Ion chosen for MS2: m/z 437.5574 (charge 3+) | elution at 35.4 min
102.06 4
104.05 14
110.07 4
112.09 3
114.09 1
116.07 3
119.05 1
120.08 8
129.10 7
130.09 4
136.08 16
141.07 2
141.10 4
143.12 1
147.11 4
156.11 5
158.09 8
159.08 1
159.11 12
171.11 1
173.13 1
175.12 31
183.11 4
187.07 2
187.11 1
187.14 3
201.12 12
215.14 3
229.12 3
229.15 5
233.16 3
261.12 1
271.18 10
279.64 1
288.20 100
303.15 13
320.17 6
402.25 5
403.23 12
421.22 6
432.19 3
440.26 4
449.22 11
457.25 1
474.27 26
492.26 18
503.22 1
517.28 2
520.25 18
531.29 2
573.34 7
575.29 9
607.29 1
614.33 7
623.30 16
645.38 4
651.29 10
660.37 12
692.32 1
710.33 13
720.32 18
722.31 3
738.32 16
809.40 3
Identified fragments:
288.20	y2
175.12	y1
474.27	y4
520.25	b4
492.26	a4
720.32	b6-H2O
136.08	imm Y
623.30	a5
738.32	b6
104.05	imm M
303.15	b2-NH3
710.33	a6
403.23	y3
159.11	internal SV-CO
660.37	y6
201.12	internal DL-CO
449.22	b3
271.18	y2-NH3
651.29	b5
158.09	y1-NH3
573.34	y5
421.22	a3
320.17	b2
102.06	imm E
432.19	b3-NH3
229.12	internal DL
112.09	imm R-NH3
187.07	internal AD
503.22	b4-NH3
143.12	internal VA-CO
159.08	internal AD-CO
171.11	internal VA
187.11	internal SV
457.25	y4-NH3
Top candidate: YREAMSVADLR
Match confidence: 0.99
Alternatives: none found
Modified residues: none
Molecular formula: C55H91N17O18S
Matched intensity: 81%
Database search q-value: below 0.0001
Protein match: Tetratricopeptide repeat protein (HMPREF9195_01450, A0AA87TER6)
Residues whose order the peaks leave open: Y1-R2

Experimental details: The sample: material: cell pellet. Digestion was done with trypsin. The mass spectrometer was Q Exactive.